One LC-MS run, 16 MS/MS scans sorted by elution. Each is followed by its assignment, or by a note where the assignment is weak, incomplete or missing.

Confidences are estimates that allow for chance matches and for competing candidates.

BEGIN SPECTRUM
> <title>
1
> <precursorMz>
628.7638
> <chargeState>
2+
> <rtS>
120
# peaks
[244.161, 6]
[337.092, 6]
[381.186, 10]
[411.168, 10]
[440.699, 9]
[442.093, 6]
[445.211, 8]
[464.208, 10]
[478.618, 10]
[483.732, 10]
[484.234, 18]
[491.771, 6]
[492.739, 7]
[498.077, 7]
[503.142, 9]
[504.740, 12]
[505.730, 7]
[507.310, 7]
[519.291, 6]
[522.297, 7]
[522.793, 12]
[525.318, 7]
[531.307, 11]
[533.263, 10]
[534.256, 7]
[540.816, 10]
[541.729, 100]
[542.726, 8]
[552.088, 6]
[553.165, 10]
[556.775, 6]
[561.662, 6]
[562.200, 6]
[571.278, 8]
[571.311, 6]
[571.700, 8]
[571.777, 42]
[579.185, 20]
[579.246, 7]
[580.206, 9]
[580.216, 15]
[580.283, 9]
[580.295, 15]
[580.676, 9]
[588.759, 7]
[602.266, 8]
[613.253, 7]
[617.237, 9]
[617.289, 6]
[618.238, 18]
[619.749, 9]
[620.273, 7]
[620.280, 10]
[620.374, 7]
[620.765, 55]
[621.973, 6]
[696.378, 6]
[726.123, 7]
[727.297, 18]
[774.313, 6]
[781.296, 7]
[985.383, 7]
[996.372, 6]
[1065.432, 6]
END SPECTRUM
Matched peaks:
411.17 → y3 +S[Phospho]PK
727.30 → y6 +TQS
985.38 → y9 +SGN
541.73 → y10(2+) +P
1065.43 → y10-NH3
492.74 → y10-H3PO4(2+)
613.25 → b7-H2O
619.75 → prec-H2O(2+)
Assignment: SSPSGNTQSS[Phospho]PK
Assignment confidence: 80%
Lower-ranked matches: SSPSGNTQS[Phospho]SPK (confidence 10%)

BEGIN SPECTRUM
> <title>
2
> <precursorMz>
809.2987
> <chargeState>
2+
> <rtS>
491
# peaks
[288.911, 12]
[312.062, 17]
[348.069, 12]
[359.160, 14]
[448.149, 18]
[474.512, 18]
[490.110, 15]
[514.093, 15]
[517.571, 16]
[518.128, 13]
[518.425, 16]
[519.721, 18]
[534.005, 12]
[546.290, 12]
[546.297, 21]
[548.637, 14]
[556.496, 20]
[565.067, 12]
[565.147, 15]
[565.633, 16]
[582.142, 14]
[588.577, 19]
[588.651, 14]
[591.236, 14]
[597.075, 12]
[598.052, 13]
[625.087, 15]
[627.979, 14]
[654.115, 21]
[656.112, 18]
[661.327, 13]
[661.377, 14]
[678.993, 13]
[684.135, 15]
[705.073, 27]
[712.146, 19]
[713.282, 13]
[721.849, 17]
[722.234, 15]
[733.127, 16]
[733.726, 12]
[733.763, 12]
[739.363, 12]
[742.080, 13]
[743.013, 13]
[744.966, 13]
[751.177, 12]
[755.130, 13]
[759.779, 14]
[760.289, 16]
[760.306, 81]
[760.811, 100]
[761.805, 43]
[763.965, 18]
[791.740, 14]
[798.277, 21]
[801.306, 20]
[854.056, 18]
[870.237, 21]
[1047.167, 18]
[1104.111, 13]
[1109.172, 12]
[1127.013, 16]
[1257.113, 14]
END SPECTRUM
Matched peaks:
546.30 → y5
661.33 → y6 +D
760.31 → prec-H3PO4(2+)
760.81 → prec-H3PO4(2+) 13C
Assignment: [Gln->pyro-Glu]-QSSSEQC[Carbamidomethyl]S[Phospho]DGEGRK
Assignment confidence: 45%

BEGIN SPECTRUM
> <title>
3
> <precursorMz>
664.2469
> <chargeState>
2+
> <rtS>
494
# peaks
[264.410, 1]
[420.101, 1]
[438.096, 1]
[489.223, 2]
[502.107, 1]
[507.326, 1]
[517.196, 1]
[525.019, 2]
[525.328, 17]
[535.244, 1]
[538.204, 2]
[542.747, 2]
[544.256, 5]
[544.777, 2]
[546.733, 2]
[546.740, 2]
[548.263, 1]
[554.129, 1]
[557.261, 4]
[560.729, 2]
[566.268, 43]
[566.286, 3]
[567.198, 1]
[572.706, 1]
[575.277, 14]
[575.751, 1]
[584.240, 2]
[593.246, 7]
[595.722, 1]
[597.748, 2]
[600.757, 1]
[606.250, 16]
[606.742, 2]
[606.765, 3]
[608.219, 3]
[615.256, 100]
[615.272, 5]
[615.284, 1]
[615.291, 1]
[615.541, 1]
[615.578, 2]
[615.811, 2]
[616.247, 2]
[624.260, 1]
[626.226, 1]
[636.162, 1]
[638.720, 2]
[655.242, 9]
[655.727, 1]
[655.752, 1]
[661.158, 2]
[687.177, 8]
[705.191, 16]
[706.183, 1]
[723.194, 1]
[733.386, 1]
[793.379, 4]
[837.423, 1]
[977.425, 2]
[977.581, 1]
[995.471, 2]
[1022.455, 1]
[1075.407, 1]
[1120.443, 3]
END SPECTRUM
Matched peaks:
525.33 → y4
793.38 → y6 +TS[Phospho]
1075.41 → y8 +S[Phospho]D
538.20 → y8(2+)
595.72 → y9(2+) +D
420.10 → b3 +HDS[Phospho]
636.16 → b5 +DT
977.43 → y8-H3PO4
489.22 → y8-H3PO4(2+)
546.73 → y9-H3PO4(2+)
705.19 → b6-H3PO4
615.26 → prec-H3PO4(2+)
655.24 → prec-H2O(2+)
655.73 → prec-NH3(2+)
Assignment: HDS[Phospho]DTS[Phospho]PPRR
Assignment confidence: 98%
Residues the ladder does not order: P7-R10

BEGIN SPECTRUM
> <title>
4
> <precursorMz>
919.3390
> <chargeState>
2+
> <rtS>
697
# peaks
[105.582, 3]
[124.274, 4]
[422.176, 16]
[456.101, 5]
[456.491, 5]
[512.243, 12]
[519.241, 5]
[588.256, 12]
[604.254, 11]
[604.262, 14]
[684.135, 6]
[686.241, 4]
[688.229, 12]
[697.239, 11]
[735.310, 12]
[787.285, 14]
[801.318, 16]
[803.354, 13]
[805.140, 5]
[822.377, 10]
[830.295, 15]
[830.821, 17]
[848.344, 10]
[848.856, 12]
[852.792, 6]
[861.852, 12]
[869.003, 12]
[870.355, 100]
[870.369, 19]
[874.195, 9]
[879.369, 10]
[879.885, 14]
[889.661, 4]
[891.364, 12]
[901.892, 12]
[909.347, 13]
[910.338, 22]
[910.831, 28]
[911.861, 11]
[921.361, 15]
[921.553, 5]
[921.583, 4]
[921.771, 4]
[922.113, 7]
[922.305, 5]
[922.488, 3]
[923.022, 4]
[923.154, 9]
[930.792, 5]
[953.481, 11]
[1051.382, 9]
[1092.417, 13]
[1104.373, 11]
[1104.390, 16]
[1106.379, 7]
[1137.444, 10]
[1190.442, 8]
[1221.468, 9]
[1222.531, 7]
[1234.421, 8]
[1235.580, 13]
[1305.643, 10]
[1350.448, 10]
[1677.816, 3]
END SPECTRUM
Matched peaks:
422.18 → y3 +SC[Carbamidomethyl]R
519.24 → y4 +P
686.24 → y5 +S[Phospho]
787.29 → y6 +T
1234.42 → y10
604.25 → b6
735.31 → b7 +M
1051.38 → b10 +NSD
588.26 → y5-H3PO4
891.36 → y8-H3PO4
1221.47 → b12-H3PO4
870.36 → prec-H3PO4(2+)
910.34 → prec-H2O(2+)
910.83 → prec-NH3(2+)
Assignment: KSDASDMNSDTS[Phospho]PSC[Carbamidomethyl]R
Assignment confidence: 85%
Residues the ladder does not order: K1-D6, N8-D10, S14-R16

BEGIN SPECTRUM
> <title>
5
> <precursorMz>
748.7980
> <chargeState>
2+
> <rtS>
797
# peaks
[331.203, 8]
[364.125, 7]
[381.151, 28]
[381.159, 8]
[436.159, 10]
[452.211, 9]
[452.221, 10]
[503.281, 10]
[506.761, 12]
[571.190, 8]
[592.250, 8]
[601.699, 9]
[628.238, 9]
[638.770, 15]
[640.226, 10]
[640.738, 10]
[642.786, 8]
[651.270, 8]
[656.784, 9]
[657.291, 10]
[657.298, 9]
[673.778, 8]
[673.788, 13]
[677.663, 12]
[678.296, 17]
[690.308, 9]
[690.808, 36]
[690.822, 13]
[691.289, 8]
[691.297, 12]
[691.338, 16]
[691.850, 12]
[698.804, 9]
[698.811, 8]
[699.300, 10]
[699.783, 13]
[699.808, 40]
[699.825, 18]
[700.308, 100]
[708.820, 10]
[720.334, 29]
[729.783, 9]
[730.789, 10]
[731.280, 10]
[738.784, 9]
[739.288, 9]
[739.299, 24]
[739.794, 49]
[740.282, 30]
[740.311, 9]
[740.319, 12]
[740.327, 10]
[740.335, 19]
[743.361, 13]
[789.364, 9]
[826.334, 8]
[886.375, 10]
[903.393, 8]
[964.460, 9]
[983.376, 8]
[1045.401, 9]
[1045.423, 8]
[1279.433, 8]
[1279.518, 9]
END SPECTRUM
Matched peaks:
503.28 → y5
720.33 → y7 +GC[Carbamidomethyl]
1045.40 → y10 +GTS[Phospho]
381.15 → b3 +NHE
1279.43 → b12
640.23 → b12(2+)
642.79 → y13-H3PO4(2+)
364.13 → b3-NH3
592.25 → b6-H2O
699.81 → prec-H3PO4(2+)
739.79 → prec-H2O(2+)
740.28 → prec-NH3(2+)
Assignment: NHEAGTS[Phospho]GC[Carbamidomethyl]GIDAK
Assignment confidence: 80%
Lower-ranked matches: NHEAGT[Phospho]SGC[Carbamidomethyl]GIDAK (confidence 20%)

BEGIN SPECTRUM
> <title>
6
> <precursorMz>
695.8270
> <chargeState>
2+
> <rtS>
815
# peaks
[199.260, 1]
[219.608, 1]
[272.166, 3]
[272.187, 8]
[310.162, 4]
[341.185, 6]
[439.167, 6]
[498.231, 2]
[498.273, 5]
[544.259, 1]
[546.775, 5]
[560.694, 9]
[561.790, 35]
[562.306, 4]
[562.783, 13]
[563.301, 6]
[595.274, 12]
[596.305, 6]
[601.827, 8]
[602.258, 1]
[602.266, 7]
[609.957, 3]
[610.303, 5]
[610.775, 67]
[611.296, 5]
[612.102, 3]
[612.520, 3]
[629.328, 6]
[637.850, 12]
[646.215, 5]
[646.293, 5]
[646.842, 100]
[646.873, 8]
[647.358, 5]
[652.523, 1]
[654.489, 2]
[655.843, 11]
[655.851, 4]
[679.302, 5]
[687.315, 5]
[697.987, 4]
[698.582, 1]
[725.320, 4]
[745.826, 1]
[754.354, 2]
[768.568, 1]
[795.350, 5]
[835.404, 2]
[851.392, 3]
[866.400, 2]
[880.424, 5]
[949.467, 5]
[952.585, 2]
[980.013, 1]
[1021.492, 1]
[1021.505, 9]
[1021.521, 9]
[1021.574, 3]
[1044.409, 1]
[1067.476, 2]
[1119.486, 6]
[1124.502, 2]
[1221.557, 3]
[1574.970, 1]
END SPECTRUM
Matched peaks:
795.35 → y6
596.31 → b6
1119.49 → b10
1021.51 → b10-H3PO4
646.84 → prec-H3PO4(2+)
687.32 → prec-NH3(2+)
Assignment: KGSVSHDT[Phospho]VQPR
Assignment confidence: 45%
Lower-ranked matches: KGSVS[Phospho]HDTVQPR (confidence 10%)

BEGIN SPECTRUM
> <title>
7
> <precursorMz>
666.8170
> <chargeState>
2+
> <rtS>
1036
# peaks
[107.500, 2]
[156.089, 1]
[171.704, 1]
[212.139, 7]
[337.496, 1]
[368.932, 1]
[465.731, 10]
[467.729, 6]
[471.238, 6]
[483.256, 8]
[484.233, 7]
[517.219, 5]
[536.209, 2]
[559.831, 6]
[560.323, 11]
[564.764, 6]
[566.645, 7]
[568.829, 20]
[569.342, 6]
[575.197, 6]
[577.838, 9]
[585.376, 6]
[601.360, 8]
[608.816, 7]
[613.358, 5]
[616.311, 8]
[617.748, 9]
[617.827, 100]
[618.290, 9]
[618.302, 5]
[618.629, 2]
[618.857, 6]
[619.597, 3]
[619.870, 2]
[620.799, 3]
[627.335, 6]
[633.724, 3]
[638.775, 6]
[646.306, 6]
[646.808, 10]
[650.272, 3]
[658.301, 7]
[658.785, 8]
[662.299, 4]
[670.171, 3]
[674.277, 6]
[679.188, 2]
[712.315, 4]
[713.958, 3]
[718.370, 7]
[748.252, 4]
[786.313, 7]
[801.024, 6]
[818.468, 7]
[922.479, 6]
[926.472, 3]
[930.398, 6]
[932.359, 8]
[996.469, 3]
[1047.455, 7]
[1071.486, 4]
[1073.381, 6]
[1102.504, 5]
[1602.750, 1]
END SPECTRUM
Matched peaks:
585.38 → y5
922.48 → y7 +RT[Phospho]
748.25 → b5
1071.49 → b8 +PLI
650.27 → b5-H3PO4
617.83 → prec-H3PO4(2+)
658.30 → prec-NH3(2+)
Assignment: S[Phospho]RSRT[Phospho]PLISR
Assignment confidence: 40%
Lower-ranked matches: S[Phospho]RS[Phospho]RTPLISR (confidence 20%); SRS[Phospho]RT[Phospho]PLISR (confidence 20%)

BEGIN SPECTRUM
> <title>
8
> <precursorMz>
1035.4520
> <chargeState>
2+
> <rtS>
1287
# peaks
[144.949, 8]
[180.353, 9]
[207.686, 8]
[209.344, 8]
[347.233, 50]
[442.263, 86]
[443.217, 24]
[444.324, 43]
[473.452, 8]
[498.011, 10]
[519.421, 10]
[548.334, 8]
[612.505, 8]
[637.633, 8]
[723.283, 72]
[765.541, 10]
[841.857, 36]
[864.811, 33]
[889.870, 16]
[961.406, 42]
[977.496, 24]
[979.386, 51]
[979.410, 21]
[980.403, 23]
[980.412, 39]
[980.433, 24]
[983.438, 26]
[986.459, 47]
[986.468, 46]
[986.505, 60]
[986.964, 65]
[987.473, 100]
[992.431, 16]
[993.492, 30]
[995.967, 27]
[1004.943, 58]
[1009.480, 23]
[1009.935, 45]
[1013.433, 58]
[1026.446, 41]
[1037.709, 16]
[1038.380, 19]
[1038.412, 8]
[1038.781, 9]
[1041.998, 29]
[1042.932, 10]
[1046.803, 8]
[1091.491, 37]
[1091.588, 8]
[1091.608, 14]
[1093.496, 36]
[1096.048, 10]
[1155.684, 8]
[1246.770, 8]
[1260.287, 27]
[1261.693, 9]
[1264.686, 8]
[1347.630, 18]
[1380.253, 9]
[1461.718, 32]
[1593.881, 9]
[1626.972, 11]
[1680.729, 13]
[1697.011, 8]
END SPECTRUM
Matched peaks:
442.26 → y4
979.41 → y9
1347.63 → y13
723.28 → b6
992.43 → b9 +PTA
1091.49 → b10 +V
961.41 → y9-H2O
993.49 → b10-H3PO4
986.46 → prec-H3PO4(2+)
1026.45 → prec-H2O(2+)
986.96 → prec-H3PO4(2+) 13C
987.47 → prec-H3PO4(2+) 13C2
Assignment: RSSQPS[Phospho]PTAVPASDS[Phospho]PPTK
Assignment confidence: 40%
Lower-ranked matches: RSSQPS[Phospho]PTAVPAS[Phospho]DSPPTK (confidence 15%)

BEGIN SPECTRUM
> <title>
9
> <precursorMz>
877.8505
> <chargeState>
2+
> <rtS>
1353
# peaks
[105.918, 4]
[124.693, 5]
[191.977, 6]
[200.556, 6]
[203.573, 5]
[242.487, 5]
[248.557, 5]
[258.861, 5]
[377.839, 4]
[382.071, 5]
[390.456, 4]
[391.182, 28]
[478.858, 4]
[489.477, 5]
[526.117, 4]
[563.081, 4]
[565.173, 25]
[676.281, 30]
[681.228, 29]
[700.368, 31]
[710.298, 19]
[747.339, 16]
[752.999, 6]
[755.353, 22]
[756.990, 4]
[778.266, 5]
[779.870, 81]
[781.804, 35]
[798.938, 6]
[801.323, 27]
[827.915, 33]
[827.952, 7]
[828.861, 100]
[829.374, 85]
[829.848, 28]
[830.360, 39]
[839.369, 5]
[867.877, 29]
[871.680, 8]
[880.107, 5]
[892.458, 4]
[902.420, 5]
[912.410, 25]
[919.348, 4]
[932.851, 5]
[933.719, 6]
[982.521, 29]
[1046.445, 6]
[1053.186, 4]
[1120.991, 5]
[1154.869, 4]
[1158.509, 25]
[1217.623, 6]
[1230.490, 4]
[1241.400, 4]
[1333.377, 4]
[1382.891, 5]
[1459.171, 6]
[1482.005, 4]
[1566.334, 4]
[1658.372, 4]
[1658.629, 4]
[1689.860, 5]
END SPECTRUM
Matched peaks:
391.18 → y3 +EDK
1158.51 → y10
710.30 → b6
676.28 → y6-H3PO4
828.86 → prec-H3PO4(2+)
Assignment: RASS[Phospho]DLSIAS[Phospho]SEEDK
Assignment confidence: 20%
Lower-ranked matches: RASS[Phospho]DLSIASS[Phospho]EEDK (confidence 20%); RASS[Phospho]DLS[Phospho]IASSEEDK (confidence 10%); RAS[Phospho]SDLSIAS[Phospho]SEEDK (confidence 10%)

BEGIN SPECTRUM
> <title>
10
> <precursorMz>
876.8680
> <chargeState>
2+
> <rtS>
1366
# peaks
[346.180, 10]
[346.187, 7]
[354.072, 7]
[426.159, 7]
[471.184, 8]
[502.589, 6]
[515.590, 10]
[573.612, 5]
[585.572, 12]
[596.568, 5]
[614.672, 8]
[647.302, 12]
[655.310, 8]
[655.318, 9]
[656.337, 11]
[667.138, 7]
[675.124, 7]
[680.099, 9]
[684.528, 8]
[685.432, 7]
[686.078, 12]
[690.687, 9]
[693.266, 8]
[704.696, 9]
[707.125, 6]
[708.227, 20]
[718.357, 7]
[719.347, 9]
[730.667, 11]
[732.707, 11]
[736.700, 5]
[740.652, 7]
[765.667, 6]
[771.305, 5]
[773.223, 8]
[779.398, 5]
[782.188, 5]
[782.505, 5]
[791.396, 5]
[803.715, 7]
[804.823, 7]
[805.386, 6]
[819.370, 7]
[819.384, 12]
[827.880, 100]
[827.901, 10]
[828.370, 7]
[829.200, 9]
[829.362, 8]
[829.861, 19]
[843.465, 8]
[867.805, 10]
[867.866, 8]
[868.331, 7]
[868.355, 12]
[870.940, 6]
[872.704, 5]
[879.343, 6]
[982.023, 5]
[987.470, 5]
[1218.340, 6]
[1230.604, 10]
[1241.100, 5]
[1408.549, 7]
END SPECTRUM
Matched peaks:
346.18 → y3 +GNR
647.30 → y6 +SVD
718.36 → y7 +A
1230.60 → y13-H3PO4
827.88 → prec-H3PO4(2+)
867.87 → prec-H2O(2+)
868.36 → prec-NH3(2+)
Assignment: S[Phospho]RTASLTS[Phospho]AASVDGNR
Assignment confidence: 30%
Lower-ranked matches: S[Phospho]RTAS[Phospho]LTSAASVDGNR (confidence 15%); S[Phospho]RTASLT[Phospho]SAASVDGNR (confidence 10%); SRTAS[Phospho]LTS[Phospho]AASVDGNR (confidence 5%)

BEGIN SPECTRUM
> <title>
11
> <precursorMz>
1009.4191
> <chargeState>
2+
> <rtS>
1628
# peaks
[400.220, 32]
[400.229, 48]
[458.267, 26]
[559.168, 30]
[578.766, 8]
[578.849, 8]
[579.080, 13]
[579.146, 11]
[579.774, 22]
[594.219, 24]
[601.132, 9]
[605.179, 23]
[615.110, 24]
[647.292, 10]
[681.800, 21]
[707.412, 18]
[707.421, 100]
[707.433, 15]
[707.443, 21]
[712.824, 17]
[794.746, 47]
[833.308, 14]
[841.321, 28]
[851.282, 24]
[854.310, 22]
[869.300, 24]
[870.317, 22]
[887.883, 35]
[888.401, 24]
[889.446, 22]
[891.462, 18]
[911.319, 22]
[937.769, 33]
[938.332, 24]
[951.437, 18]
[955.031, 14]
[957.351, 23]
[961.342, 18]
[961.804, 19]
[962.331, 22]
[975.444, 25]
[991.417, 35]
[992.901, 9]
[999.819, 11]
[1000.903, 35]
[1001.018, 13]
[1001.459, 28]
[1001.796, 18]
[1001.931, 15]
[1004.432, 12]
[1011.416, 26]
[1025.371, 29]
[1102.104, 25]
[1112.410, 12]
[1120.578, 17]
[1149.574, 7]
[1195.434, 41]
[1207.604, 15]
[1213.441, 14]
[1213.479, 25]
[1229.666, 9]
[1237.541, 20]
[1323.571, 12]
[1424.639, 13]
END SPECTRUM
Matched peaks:
400.23 → y3 +QPR
707.42 → y6 +PPL
1424.64 → y13
712.82 → y13(2+)
938.33 → b9-H2O
1025.37 → b10-H2O
1112.41 → b11-H2O
1213.44 → b12-H3PO4
1000.90 → prec-NH3(2+)
Assignment: EDFDSTSSSSST[Phospho]PPLQPR
Assignment confidence: 40%
Lower-ranked matches: EDFDSTSSSSS[Phospho]TPPLQPR (confidence 25%); EDFDSTSSSS[Phospho]STPPLQPR (confidence 10%)

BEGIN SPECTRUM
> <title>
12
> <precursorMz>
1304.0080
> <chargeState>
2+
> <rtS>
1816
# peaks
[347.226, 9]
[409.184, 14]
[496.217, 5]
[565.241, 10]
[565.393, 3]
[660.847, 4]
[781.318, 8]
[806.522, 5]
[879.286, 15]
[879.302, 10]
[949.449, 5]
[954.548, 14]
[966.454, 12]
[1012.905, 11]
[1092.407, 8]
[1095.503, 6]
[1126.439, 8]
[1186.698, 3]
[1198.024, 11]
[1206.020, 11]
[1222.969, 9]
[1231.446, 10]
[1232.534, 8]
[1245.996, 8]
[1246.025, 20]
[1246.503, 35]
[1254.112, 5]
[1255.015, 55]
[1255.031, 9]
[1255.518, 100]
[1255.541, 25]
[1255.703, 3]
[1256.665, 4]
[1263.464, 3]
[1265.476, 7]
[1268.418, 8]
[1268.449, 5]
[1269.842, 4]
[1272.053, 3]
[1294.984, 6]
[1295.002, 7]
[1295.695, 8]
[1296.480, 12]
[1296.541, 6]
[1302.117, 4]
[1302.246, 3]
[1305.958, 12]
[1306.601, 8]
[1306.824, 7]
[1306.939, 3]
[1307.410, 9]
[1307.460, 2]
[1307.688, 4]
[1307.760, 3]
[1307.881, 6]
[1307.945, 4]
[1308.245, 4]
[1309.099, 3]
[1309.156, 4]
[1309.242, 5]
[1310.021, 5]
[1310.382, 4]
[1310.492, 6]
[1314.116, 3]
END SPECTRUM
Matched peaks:
347.23 → y3 +SIK
966.45 → y8
1095.50 → y9 +E
409.18 → b3 +KLS[Phospho]
496.22 → b4 +S
879.29 → b7 +S[Phospho]SE
1268.45 → b10 +PYE
1231.45 → y20-NH3(2+)
565.24 → b5-H3PO4
781.32 → b7-H3PO4
1255.02 → prec-H3PO4(2+)
1295.00 → prec-H2O(2+)
1255.52 → prec-H3PO4(2+) 13C
Assignment: KLS[Phospho]SS[Phospho]SEPYEEDEFNDDQSIK
Assignment confidence: 35%
Lower-ranked matches: KLSS[Phospho]S[Phospho]SEPYEEDEFNDDQSIK (confidence 20%); KLS[Phospho]SSS[Phospho]EPYEEDEFNDDQSIK (confidence 15%); KLS[Phospho]S[Phospho]SSEPYEEDEFNDDQSIK (confidence 10%)

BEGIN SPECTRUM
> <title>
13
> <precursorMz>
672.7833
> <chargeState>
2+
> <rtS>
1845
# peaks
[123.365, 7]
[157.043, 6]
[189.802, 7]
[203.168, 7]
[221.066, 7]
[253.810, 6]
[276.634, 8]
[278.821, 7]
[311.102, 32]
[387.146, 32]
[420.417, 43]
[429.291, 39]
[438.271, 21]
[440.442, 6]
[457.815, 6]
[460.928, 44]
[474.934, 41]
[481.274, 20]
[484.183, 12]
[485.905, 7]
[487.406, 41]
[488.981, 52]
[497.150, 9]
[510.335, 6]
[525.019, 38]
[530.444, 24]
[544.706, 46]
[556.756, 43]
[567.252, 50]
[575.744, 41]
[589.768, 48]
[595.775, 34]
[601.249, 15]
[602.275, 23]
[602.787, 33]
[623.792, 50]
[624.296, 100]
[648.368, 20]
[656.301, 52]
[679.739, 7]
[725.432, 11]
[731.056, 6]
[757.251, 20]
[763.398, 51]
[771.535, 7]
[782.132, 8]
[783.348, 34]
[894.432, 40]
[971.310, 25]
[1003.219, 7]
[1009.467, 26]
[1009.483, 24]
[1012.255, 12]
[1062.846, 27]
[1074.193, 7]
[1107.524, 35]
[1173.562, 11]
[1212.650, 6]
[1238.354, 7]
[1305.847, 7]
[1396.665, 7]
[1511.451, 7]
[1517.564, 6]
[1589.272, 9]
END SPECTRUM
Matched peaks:
648.37 → y6
763.40 → y7 +D
894.43 → y8 +M
1009.47 → y9 +D
484.18 → b5-H3PO4
623.79 → prec-H3PO4(2+)
Assignment: AS[Phospho]PDMDGYPALK
Assignment confidence: 90%
Residues the ladder does not order: A1-P3, G7-K12

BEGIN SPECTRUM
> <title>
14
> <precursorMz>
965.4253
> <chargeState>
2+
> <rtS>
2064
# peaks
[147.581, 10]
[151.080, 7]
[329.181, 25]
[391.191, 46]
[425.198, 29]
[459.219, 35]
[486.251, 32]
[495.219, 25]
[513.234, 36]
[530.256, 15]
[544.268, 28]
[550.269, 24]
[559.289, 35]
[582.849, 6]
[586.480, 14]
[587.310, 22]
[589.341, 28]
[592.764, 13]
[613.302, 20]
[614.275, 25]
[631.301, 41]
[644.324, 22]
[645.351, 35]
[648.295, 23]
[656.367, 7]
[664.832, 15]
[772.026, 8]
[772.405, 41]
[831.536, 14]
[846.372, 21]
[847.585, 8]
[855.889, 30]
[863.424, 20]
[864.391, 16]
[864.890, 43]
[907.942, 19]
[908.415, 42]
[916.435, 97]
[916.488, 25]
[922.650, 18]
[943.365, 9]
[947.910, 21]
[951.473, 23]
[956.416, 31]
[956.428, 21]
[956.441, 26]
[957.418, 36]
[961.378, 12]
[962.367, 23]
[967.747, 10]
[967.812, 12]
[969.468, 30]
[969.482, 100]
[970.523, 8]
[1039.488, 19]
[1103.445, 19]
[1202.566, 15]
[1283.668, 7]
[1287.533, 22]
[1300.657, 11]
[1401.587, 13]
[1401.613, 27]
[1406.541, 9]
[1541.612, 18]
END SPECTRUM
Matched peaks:
391.19 → y3 +SER
587.31 → y5 +PV
644.32 → y6 +G
969.48 → y9 +PPM
864.89 → y16(2+)
459.22 → b5
530.26 → b6 +A
631.30 → b7 +T
961.38 → b9 +Y[Phospho]S
951.47 → y9-H2O
1039.49 → y10-NH3
855.89 → y16-H2O(2+)
513.23 → b6-NH3
613.30 → b7-H2O
614.28 → b7-NH3
943.37 → b9-H2O
916.44 → prec-H3PO4(2+)
956.42 → prec-H2O(2+)
329.18 → SGLA internal
Assignment: SNSGLATY[Phospho]SPPMGPVSER
Assignment confidence: 80%
Lower-ranked matches: SNSGLATYS[Phospho]PPMGPVSER (confidence 10%)

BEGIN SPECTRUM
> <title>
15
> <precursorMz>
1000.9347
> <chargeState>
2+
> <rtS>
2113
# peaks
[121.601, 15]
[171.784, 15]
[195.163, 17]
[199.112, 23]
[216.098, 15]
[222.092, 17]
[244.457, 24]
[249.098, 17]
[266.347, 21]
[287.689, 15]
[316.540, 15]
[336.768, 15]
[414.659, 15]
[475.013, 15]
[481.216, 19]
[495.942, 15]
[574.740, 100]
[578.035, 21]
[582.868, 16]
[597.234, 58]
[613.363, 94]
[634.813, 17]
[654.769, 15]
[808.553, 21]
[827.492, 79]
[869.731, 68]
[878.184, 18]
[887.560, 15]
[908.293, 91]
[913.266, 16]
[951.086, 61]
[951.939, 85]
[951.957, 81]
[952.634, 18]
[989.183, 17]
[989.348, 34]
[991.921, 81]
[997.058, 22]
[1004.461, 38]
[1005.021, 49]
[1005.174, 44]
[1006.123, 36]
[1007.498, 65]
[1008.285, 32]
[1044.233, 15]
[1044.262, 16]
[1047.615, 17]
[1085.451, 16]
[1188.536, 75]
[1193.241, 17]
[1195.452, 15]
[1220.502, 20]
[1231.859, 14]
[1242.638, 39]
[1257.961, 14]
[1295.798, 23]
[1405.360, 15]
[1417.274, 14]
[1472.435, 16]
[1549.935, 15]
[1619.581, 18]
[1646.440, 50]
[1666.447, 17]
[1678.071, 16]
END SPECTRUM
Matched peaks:
613.36 → y5
827.49 → y7 +TL
216.10 → b2 +SQ
597.23 → b6-NH3
951.94 → prec-H3PO4(2+)
991.92 → prec-H2O(2+)
Assignment: SQSSHSY[Phospho]DDSTLPLIDR
Assignment confidence: 15%
Lower-ranked matches: SQSSHS[Phospho]YDDSTLPLIDR (confidence 15%); SQSS[Phospho]HSYDDSTLPLIDR (confidence 15%); S[Phospho]QSSHSYDDSTLPLIDR (confidence 10%)

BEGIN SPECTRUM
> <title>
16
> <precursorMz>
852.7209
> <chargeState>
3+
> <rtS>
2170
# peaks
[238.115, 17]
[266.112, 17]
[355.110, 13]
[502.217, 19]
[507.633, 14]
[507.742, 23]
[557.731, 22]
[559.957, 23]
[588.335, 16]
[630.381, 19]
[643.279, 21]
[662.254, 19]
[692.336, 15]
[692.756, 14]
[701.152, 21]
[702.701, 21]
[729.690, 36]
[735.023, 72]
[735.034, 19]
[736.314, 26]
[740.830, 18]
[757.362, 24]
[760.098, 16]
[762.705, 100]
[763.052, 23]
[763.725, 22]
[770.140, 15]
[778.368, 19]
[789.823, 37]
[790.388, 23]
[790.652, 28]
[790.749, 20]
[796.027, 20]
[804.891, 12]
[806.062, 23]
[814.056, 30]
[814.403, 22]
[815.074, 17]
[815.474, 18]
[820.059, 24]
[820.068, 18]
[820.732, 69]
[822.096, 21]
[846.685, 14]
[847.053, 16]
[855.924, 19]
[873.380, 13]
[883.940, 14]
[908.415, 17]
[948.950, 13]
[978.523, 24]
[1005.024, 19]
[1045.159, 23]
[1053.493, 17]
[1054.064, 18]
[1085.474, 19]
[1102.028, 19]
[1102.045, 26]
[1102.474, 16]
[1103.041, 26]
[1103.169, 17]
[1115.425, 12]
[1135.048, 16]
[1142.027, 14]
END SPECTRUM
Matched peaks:
630.38 → y5
815.47 → y7 +AN
978.52 → y8 +Y
883.94 → y15(2+)
1053.49 → y18(2+) +PNQ
1102.03 → y19(2+) +P
735.02 → y19(3+)
662.25 → b6
502.22 → b9(2+) +QGR
789.82 → b14(2+)
692.34 → b7-H3PO4
740.83 → b14-H3PO4(2+)
820.07 → prec-H3PO4(3+)
847.05 → prec-NH3(3+)
Assignment: ATT[Phospho]PPNQGRPDS[Phospho]PVYANLQELK
Assignment confidence: 70%
Lower-ranked matches: AT[Phospho]TPPNQGRPDS[Phospho]PVYANLQELK (confidence 20%)

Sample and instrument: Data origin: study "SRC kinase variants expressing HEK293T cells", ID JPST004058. Organism(s): Homo sapiens. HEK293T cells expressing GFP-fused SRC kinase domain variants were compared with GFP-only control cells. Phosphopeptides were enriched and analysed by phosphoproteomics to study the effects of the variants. Cleavage enzyme: trypsin.